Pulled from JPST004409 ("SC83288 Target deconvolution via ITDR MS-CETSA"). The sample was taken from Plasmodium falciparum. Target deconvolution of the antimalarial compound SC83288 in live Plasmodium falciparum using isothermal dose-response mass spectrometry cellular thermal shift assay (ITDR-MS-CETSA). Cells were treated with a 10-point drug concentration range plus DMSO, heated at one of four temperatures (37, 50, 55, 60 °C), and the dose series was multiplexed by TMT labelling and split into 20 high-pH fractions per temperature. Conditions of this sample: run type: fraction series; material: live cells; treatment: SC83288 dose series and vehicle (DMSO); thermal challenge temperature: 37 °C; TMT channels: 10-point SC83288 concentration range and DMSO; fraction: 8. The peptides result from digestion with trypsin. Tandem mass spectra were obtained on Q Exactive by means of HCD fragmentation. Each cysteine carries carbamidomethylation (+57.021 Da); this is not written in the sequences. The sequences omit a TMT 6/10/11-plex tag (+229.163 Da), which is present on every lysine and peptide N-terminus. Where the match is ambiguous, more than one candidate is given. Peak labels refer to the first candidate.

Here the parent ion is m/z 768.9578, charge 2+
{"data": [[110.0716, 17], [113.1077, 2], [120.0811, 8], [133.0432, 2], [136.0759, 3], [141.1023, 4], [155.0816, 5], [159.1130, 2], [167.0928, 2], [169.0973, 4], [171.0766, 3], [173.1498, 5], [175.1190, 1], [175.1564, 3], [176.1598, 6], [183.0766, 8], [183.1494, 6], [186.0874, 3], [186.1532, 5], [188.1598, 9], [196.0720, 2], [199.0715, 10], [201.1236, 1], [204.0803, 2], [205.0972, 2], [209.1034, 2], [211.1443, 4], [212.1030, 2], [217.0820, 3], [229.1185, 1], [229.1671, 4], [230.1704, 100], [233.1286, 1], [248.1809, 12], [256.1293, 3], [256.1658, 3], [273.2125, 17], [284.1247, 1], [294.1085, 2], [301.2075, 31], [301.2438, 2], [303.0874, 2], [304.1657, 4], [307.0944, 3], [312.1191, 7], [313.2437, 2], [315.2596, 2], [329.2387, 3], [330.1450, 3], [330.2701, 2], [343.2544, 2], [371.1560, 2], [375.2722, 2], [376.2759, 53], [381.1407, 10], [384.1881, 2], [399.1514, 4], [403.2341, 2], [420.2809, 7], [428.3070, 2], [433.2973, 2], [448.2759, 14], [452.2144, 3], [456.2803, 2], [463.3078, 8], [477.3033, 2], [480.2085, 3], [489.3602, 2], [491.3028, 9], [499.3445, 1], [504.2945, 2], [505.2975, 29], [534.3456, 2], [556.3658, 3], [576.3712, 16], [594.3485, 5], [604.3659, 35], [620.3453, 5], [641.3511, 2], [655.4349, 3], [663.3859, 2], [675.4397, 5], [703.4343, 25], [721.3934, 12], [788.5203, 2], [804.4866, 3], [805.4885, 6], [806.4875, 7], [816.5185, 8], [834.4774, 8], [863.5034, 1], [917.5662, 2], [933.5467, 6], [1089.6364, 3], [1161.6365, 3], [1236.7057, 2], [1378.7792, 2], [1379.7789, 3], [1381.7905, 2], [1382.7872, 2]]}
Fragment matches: 376.28 y(1) +K; 491.30 y(2) +D; 620.35 y(3) +E; 721.39 y(4) +T; 834.48 y(5) +I; 933.55 y(6) +V; 1089.64 y(8) +GV; 1236.71 y(9) +F; 301.21 b(1) +A; 448.28 b(2) +F; 505.30 b(3) +G; 604.37 b(4) +V; 703.43 b(5) +V; 816.52 b(6) +I; 917.57 b(7) +T; 1161.64 b(9) +ED; 273.21 a(1); 420.28 a(2); 477.30 a(3); 576.37 a(4); 675.44 a(5); 788.52 a(6); 205.10 int(FG); 256.17 int(GVV); 304.17 int(FGV); 403.23 int(FGVV); 120.08 immonium F; 230.17 cleaved tag
Call: AFGVVITEDK
Certainty: 0.99
Modifications: only the fixed ones | Precursor error: +3.0 ppm | Intensity explained: 62% | Cleavages seen: 9 of 9 | Organism: Plasmodium falciparum